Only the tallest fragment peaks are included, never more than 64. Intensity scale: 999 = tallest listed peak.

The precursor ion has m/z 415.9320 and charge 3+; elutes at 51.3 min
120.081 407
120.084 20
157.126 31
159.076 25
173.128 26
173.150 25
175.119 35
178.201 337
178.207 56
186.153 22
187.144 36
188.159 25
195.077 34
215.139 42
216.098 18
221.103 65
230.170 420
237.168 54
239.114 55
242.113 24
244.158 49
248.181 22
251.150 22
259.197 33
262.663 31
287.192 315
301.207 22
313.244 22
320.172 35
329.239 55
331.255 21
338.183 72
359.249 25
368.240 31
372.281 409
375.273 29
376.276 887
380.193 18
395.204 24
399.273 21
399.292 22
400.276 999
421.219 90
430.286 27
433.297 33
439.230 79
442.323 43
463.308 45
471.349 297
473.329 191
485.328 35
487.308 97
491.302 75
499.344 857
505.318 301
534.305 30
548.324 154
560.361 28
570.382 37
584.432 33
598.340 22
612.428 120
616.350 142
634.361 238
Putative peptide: [TMT6plex]-GLVIEEK[TMT6plex], probability 0.98
Elemental formula: C51[13C]8H102N10[15N]2O16
Calculated mass: 1244.7746 Da
Precursor error: -0.3 ppm
Matched intensity: 66%
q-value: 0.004
Protein match: Phosphopantothenate--cysteine ligase (Ppcs, Q8VDG5)
Position in protein: 288-294
Precursor neutral mass: 1244.774 Da
Stretches of unproven order: none
Peak assignments: 230.170 -> tag ion; 244.158 -> y2-H2O++; 259.197 -> a1+; 287.192 -> b1+; 359.249 -> y1-NH3+; 372.281 -> a2+; 376.276 -> y1+; 400.276 -> b2+; 471.349 -> a3+; 487.308 -> y2-H2O+; 499.344 -> b3+; 505.318 -> y2+; 584.432 -> a4+; 612.428 -> b4+; 616.350 -> y3-H2O+; 634.361 -> y3+

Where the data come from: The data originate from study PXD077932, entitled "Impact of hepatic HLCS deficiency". The origin of the sample is Mus musculus. The sample: run type: fraction series; material: liver; genotype: Hlcs floxed; time: 24 h fasted; tmt mix: eGFP-injected control and iCre-injected Hlcs liver knockout; fraction: 4. Protease for the digest: trypsin. Fragmentation by HCD; spectra measured on Orbitrap Fusion Lumos.